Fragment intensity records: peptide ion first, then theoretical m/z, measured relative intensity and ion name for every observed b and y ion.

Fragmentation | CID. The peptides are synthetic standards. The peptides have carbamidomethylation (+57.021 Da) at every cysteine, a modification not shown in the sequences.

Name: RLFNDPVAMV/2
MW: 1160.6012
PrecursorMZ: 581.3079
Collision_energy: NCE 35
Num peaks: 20
249.127 10 y2
270.192 1 b2
320.164 4 y3
372.195 1 b6 2+
417.261 1 b3
419.232 1 y4
421.730 1 b7 2+
457.248 12 b8 2+
516.285 4 y5
522.768 100 b9 2+
531.304 2 b4
631.312 1 y6
646.331 3 b5
743.383 1 b6
745.355 1 y7
842.452 12 b7
892.423 1 y8
913.489 28 b8
1005.507 1 y9
1044.530 4 b9

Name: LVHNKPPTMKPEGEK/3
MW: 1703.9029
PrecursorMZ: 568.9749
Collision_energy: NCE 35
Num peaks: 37
167.092 1 y3 2+
213.160 6 b2
276.155 2 y2
280.140 1 y5 2+
333.177 12 y3
344.187 3 y6 2+
345.208 1 b6 2+
350.219 12 b3
444.259 5 b8 2+
460.231 2 y8 2+
462.219 5 y4
464.262 6 b4
508.758 8 y9 2+
509.779 6 b9 2+
557.284 100 y10 2+
559.272 96 y5
592.357 7 b5
621.332 13 y11 2+
622.353 4 b11 2+
678.353 42 y12 2+
686.874 20 b12 2+
687.367 20 y6
689.409 3 b6
715.385 4 b13 2+
746.882 87 y13 2+
779.906 9 b14 2+
786.462 2 b7
796.417 2 y14 2+
818.408 4 y7
887.510 1 b8
919.455 3 y8
1016.508 3 y9
1018.550 1 b9
1113.561 9 y10
1146.645 2 b10
1241.656 2 y11
1243.698 1 b11

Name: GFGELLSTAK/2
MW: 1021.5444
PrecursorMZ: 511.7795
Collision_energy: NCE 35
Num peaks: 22
147.113 1 y1
205.097 23 b2
218.150 3 y2
260.160 1 y5 2+
262.119 6 b3
316.703 1 y6 2+
319.198 14 y3
381.224 1 y7 2+
391.161 18 b4
406.230 66 y4
409.735 4 y8 2+
483.269 5 y9 2+
504.245 17 b5
519.314 35 y5
617.329 43 b6
632.398 49 y6
704.361 8 b7
761.440 10 y7
805.409 2 b8
818.462 100 y8
876.446 4 b9
965.530 1 y9

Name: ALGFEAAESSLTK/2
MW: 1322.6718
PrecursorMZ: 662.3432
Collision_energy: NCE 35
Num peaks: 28
185.128 1 b2
242.150 9 b3
248.160 9 y2
361.245 31 y3
368.198 1 y7 2+
389.218 13 b4
403.716 1 y8 2+
448.277 33 y4
468.238 1 y9 2+
518.261 25 b5
535.309 43 y5
541.772 7 y10 2+
570.283 13 y11 2+
589.298 27 b6
626.825 12 y12 2+
660.335 1 b7
664.351 1 y6
735.388 77 y7
789.378 20 b8
806.425 100 y8
876.410 17 b9
935.468 95 y9
963.442 4 b10
1076.526 6 b11
1082.536 14 y10
1139.558 83 y11
1177.573 9 b12
1252.642 1 y12

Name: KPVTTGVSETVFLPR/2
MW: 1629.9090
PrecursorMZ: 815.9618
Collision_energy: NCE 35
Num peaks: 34
272.172 15 y2
325.223 9 b3
342.208 2 b7 2+
385.256 14 y3
426.271 9 b4
431.245 1 y7 2+
450.245 1 b9 2+
524.295 1 y9 2+
527.319 18 b5
532.324 23 y4
550.303 2 b11 2+
584.340 9 b6
603.330 3 y11 2+
631.393 14 y5
680.380 4 b13 2+
683.409 41 b7
703.388 6 y13 2+
732.440 33 y6
751.914 66 y14 2+
770.441 14 b8
861.483 18 y7
899.483 14 b9
948.515 85 y8
1000.531 6 b10
1047.583 25 y9
1099.599 8 b11
1104.605 75 y10
1205.652 49 y11
1246.668 13 b12
1306.700 100 y12
1359.752 23 b13
1405.769 30 y13
1456.805 2 b14
1502.821 25 y14